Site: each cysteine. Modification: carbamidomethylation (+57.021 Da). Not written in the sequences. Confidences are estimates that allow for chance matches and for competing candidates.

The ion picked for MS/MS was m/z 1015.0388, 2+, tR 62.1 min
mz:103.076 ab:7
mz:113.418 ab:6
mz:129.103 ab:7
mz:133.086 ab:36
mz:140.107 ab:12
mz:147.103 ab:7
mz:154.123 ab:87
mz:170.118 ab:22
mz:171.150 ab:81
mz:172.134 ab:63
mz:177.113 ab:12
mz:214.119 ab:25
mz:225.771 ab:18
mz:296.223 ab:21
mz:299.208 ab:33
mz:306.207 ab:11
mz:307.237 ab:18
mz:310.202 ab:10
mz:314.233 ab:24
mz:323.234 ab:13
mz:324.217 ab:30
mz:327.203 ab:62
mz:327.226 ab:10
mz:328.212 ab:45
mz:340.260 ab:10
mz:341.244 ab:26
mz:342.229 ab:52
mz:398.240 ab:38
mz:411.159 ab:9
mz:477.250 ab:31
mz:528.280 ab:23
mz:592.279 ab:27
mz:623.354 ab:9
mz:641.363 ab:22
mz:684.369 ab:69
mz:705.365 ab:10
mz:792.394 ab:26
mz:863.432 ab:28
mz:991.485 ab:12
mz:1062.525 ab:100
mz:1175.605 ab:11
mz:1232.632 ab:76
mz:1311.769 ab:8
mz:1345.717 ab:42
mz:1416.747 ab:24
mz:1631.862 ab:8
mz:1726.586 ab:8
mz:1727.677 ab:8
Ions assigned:
y4	477.250
y5	592.279
y6	705.365
y7	792.394
y8	863.432
y9	991.485
y10	1062.525
y11	1175.605
y12	1232.632
y13	1345.717
y14	1416.747
b2	214.119
b3	327.203
b4	398.240
b7	684.369
a1	129.103
a3	299.208
Proposed peptides: {"[+43.0058]-IGIASQALGIAQASLDCAVK": "fairly high"}
Chemical formula: C86H149N25O29S
Calculated mass: 2028.0674 Da
Explained intensity: 46%
Backbone bonds with an ion: 14 of 19
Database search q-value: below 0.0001
Protein match: Short-chain specific acyl-CoA dehydrogenase, mitochondrial (Acads, Q07417)
Location: 273-292
Organism: Mus musculus
Precursor neutral mass: 2028.063 Da

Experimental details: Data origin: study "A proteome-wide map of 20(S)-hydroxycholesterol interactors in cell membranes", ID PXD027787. This sample is of Mus musculus origin. A biotinylated, photoreactive chemoproteomics probe mimicking the osteogenic oxysterol 20(S)-hydroxycholesterol was used to map its protein interactors in membranes of living mouse fibroblasts. Probe pulldowns with competition by 20(S)-hydroxycholesterol and related sterols were quantified by TMT multiplexing or label-free analysis. Conditions of this sample: strain: NIH3T3; material: cell lysate; extract: biotinylated 20(S)-hydroxycholesterol probe pulldown. The proteins had been digested by trypsin. Fragmentation = HCD.